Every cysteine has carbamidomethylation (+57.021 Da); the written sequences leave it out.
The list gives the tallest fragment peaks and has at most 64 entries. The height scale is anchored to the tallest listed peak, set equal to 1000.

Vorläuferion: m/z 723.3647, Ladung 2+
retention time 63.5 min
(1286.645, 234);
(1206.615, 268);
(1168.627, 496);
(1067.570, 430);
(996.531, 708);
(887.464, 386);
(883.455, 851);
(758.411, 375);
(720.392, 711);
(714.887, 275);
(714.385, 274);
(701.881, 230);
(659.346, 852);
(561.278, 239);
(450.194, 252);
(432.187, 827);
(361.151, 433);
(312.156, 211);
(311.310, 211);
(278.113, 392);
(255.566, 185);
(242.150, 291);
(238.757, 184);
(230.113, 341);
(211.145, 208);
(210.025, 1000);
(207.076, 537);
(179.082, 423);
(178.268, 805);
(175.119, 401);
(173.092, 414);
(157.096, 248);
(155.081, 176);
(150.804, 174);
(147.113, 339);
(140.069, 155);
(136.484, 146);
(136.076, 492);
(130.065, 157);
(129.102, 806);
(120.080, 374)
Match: (+43.01)-YATALYSAASKEK
Confidence in the match: 80%
Other contenders: none of these 20%
Peak assignments:
y1-H2O 129.102
imm. Y 136.076
y1 147.113
int. AT-H2O 155.081
int. AT 173.092
a1 179.082
b1 207.076
int. SAA 230.113
b2 278.113
b3-H2O 361.151
b4-H2O 432.187
b4 450.194
y7 720.392
y8 883.455
y9 996.531
y10 1067.570
y11 1168.627

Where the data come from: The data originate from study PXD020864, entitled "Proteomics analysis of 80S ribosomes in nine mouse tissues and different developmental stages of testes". The sample under study is from Mus musculus. The sample: material: liver; time: adult; extract: 80S ribosome (monosome) proteins. Proteins were subjected to digestion with trypsin. Which instrument and fragmentation? Orbitrap Fusion Lumos and HCD.